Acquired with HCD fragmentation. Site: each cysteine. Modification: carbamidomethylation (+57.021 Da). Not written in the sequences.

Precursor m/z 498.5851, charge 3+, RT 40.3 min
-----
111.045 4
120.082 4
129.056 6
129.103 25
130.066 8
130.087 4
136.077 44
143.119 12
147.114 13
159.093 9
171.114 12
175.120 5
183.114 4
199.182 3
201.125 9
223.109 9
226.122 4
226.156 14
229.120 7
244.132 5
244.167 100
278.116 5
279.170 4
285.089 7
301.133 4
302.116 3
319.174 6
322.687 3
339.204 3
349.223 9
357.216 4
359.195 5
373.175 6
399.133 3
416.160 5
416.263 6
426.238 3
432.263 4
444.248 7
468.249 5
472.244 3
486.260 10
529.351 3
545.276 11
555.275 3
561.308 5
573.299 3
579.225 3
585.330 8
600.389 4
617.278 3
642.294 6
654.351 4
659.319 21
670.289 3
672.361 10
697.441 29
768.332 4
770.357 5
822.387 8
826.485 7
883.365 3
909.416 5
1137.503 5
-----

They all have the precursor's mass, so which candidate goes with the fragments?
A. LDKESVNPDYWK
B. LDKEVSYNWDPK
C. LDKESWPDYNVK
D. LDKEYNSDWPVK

Candidate B: LDKEVSYNWDPK.

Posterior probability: 0.99
Fragment assignments: y1 147.11, y2 244.17, y3 359.20, y4 545.28, y5 659.32, y6 822.39, y7 909.42, b2 229.12, b3 357.22, b4 486.26, b5 585.33, b6 672.36, y1-H2O 129.10, y1-NH3 130.09, y2-H2O 226.16, y5-NH3 642.29, b3-H2O 339.20, b4-H2O 468.25, b6-H2O 654.35, b10-NH3++ 617.28, a2 201.13, internal DK 244.13, internal YN 278.12, internal NW 301.13, internal WD 302.12, internal DKE 373.18, internal NWD 416.16, internal KEVS 444.25, internal DKEV 472.24, internal YNWD 579.23, immonium Y 136.08, immonium W 159.09